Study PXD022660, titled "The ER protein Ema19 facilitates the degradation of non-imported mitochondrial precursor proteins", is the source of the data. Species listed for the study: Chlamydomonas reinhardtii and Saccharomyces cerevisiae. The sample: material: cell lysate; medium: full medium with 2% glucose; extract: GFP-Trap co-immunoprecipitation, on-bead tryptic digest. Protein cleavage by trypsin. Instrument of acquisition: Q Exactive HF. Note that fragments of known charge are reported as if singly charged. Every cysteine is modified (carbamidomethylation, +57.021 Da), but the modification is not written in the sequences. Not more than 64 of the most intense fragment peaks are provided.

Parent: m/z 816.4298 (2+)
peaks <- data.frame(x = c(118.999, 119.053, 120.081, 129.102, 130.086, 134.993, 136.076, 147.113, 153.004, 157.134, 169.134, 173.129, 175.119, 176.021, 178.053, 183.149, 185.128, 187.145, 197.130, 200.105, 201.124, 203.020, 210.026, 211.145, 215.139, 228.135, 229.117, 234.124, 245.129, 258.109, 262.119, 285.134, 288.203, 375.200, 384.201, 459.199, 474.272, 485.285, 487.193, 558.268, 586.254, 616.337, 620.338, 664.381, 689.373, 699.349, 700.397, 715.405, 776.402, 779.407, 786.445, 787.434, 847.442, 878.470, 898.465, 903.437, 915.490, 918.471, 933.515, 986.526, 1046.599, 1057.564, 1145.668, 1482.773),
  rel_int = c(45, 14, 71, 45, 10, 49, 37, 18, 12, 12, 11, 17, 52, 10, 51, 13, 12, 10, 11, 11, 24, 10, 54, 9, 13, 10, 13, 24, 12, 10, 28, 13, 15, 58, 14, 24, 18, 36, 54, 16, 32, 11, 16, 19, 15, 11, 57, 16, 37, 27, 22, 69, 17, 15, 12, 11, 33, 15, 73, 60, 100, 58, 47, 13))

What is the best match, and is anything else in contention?
SDFHVLFAVAQELR
Assignment confidence: 0.99

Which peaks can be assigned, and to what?
120.081 imm. F | 175.119 y1 | 288.203 y2 | 384.201 FHV internal | 459.199 a4 | 487.193 b4 | 558.268 a5 | 586.254 b5 | 616.337 y5 | 699.349 b6 | 715.405 y6 | 786.445 y7 | 933.515 y8 | 1046.599 y9 | 1145.668 y10